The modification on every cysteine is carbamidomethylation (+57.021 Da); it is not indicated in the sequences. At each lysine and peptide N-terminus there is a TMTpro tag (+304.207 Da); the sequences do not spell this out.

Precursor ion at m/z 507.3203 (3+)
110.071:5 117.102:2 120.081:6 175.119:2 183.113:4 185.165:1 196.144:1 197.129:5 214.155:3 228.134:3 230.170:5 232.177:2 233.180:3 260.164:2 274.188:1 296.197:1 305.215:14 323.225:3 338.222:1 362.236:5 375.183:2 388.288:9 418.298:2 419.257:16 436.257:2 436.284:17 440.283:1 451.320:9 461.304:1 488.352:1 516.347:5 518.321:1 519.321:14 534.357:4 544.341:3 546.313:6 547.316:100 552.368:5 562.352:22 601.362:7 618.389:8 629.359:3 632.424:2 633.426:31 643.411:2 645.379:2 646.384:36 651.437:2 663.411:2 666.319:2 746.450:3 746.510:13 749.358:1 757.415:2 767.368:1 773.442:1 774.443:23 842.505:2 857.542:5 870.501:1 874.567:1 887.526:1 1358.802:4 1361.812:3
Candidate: GGQVQIVT[Dehydrated]K [fair]
Observed mass: 1518.939 Da
Fragment assignments:
ion	m/z
int(VT[Dehydrated])	183.113
int(QV)	228.134
int(IVT[Dehydrated])	296.197
tag ion	305.215
b1+	362.236
b2+	419.257
y1+	451.320
y2-H2O+	516.347
a3+	519.321
y2+	534.357
b3+	547.316
a4+	618.389
b4-NH3+	629.359
y3+	633.426
b4+	646.384
a5+	746.450
y4+	746.510
b5-NH3+	757.415
b5+	774.443
y5-NH3+	857.542
b6-NH3+	870.501
y5+	874.567
b6+	887.526

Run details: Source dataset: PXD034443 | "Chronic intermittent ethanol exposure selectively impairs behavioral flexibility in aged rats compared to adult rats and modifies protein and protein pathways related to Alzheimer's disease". Organism(s): Rattus norvegicus. Sample details: material: hippocampus; time: aged (70 weeks old at start); tmt mix: ethanol gavage and water gavage rats; fraction: 9. Protease: trypsin. The spectra were recorded on Q Exactive HF.